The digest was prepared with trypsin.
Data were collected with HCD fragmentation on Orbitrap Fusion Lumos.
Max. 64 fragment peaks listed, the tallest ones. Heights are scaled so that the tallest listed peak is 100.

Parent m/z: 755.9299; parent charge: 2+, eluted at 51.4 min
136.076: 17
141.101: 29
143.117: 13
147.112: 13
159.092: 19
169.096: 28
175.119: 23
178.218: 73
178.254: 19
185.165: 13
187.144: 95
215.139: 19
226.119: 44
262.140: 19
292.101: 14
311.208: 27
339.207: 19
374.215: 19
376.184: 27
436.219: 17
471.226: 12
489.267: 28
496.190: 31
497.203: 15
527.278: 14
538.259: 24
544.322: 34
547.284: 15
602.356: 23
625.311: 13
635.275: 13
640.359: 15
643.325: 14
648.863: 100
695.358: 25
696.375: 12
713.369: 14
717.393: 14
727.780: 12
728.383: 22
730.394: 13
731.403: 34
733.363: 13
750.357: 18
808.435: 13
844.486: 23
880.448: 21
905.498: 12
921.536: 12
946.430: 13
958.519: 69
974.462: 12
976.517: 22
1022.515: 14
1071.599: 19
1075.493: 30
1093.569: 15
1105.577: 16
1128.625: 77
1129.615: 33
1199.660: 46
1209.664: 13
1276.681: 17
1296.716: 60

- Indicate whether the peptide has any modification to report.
  None to report.

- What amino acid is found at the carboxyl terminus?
  That is lysine (K).

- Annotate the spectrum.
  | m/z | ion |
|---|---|
| 147.112 | y1 +K |
| 262.140 | y2 +D |
| 376.184 | y3 +N |
| 489.267 | y4 +L |
| 602.356 | y5 +I |
| 731.403 | y6 +E |
| 844.486 | y7 +L |
| 958.519 | y8 +N |
| 1071.599 | y9 +I |
| 1128.625 | y10 +G |
| 1199.660 | y11 +A |
| 1296.716 | y12 +P |
| 648.863 | y12^2 |
| 215.139 | b2 +TL |
| 640.359 | y12-17^2 |
| 187.144 | a2 |
| 141.101 | internal-PA-28 |
| 169.096 | internal-PA |
| 226.119 | internal-PAG |

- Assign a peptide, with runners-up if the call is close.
  1) TLPAGINLEILNDK [99%]

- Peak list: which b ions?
  b2.